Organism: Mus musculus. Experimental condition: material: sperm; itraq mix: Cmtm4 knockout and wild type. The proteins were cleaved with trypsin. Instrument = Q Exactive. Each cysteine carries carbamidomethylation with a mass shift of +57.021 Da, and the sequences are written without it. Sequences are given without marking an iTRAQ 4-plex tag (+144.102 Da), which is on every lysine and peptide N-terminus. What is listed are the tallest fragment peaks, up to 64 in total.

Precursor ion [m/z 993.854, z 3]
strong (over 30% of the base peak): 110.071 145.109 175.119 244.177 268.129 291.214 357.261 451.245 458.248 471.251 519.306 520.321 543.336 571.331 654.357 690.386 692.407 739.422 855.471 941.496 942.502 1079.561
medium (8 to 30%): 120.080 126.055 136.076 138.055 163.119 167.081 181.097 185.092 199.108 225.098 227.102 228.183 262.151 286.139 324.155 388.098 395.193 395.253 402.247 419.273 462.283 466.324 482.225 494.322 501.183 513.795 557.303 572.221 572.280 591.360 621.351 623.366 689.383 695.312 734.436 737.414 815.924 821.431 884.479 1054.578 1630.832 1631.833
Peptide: VIHENFGIVEGLM[Oxidation]TTVHSYTATQK, probability 0.99
Mods: oxidation on M13 | Molecular formula: C127[13C]6H211N33[15N]2O40S | Theoretical neutral mass: 2978.5415 Da | Matched intensity: 48% | Order taken from the database: V9-V16
Ions assigned:
110.071	imm H
120.080	imm F
136.076	imm Y
145.109	cleaved tag
225.098	HS internal
244.177	b1
268.129	VEG-H2O internal
286.139	VEG internal
291.214	y1
357.261	b2
402.247	y2-NH3
419.273	y2
466.324	a3
471.251	b7^2
494.322	b3
520.321	y3
591.360	y4
623.366	b4
692.407	y5
737.414	b5
855.471	y6
884.479	b6
941.496	b7
942.502	y7
1054.578	b8
1079.561	y8